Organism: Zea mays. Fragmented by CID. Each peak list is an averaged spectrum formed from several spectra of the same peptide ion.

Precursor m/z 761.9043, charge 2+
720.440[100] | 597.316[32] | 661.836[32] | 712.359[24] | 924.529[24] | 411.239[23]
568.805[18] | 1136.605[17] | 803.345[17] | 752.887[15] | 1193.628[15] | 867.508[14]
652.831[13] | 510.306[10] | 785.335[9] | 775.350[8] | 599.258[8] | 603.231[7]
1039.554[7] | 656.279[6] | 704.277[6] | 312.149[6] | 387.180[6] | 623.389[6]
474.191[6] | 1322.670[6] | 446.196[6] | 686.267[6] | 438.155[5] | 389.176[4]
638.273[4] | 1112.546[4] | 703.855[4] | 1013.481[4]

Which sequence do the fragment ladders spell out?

For the precursor at m/z 761.9043 in charge state 2+, the neutral mass is 1521.794 Da.

Take water plus a proton (19.018) as the start and read the y series from the C-terminus:
y ion 411.239: +392.221 = a stretch of undetermined residues
y ion 510.306: +99.067 = V
y ion 623.389: +113.083 = L/I
y ion 720.440: +97.051 = P
y ion 867.508: +147.068 = F
y ion 924.529: +57.021 = G
y ion 1039.554: +115.025 = D
y ion 1136.605: +97.051 = P
y ion 1193.628: +57.023 = G
y ion 1322.670: +129.042 = E
From the final y ion to the whole peptide (MH+): 200.13 = tentatively L/I + S, or T + V, order unknown

Reading from the N-terminal end, the b series starts at a proton (1.007):
b ion 387.180: +386.173 = a stretch of undetermined residues
b ion 599.258: +212.078 = tentatively D + P, order unknown
b ion 656.279: +57.021 = G
b ion 803.345: +147.066 = F
b ion 1013.481: +210.136 = tentatively L/I + P, order unknown
b ion 1112.546: +99.065 = V
From the last b ion to the whole peptide (MH+ - H2O): 392.24 = a stretch of undetermined residues

Putting the steps together: [200.13 Da]EGPDGFPLV[392.221 Da]. This is not a full sequence. L stands for leucine or isoleucine, which have the same mass.

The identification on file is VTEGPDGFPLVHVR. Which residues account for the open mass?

Gap 200.13 -> VT (200.116)
Gap 392.221 -> HVR (392.228)
Its calculated mass is 1521.794 Da, and the precursor gives 1521.794.

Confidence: 99%
Peak assignments: 312.149 b3-H2O, 387.180 b4, 411.239 y3, 510.306 y4, 568.805 y10++, 597.316 y11++, 599.258 b6, 623.389 y5, 638.273 b7-H2O, 652.831 y12-H2O++, 656.279 b7, 661.836 y12++, 712.359 y13++, 720.440 y6, 752.887 precursor-H2O++, 775.350 a8, 785.335 b8-H2O, 803.345 b8, 867.508 y7, 924.529 y8, 1013.481 b10, 1039.554 y9, 1112.546 b11, 1136.605 y10, 1193.628 y11, 1322.670 y12